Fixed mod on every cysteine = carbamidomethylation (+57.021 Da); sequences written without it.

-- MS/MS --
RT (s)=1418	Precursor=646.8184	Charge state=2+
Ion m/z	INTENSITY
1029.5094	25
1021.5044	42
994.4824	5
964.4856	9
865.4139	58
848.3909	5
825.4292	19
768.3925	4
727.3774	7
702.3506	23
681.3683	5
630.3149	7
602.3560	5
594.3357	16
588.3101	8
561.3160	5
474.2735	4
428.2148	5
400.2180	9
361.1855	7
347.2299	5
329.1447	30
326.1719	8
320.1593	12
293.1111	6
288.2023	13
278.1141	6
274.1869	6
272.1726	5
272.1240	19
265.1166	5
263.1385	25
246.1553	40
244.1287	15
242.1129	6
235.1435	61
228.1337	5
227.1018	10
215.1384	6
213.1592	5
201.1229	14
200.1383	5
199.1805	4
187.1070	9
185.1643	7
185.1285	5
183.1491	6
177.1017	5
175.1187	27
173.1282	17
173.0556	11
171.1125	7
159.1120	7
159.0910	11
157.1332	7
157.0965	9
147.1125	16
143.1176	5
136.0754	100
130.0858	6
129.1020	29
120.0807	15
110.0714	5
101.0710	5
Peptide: DGVGVYNNLDAR
Match confidence: 0.99
Chemical formula: C54H85N17O20
Calculated monoisotopic mass: 1291.6157 Da
Mass error: +5.1 ppm
Share of listed intensity explained: 64%
Neutral mass: 1291.622 Da
Residues the ladder does not order: D1-G2
Peak identities: y1 = 175.1187, y2 = 246.1553, y3 = 361.1855, y4 = 474.2735, y5 = 588.3101, y6 = 702.3506, y7 = 865.4139, y8 = 964.4856, y9 = 1021.5044, b2 = 173.0556, b3 = 272.1240, b4 = 329.1447, b5 = 428.2148, y7-NH3 = 848.3909, a3 = 244.1287, a5 = 400.2180, internal GV-CO = 129.1020, internal GV = 157.0965, internal NL-CO = 200.1383, internal NL = 228.1337, internal VY-CO = 235.1435, internal VY = 263.1385, internal YN = 278.1141, internal GVY = 320.1593, imm Y = 136.0754

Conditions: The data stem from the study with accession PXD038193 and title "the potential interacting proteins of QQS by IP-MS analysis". In terms of species, the sample is from Arabidopsis thaliana. Experimental condition: material: anthers; time: flower stage 12-15; genotype: QQS overexpression (35S:QQS-GFP); extract: anti-GFP immunoprecipitation. Digest: trypsin. Spectra were recorded on LTQ using HCD fragmentation.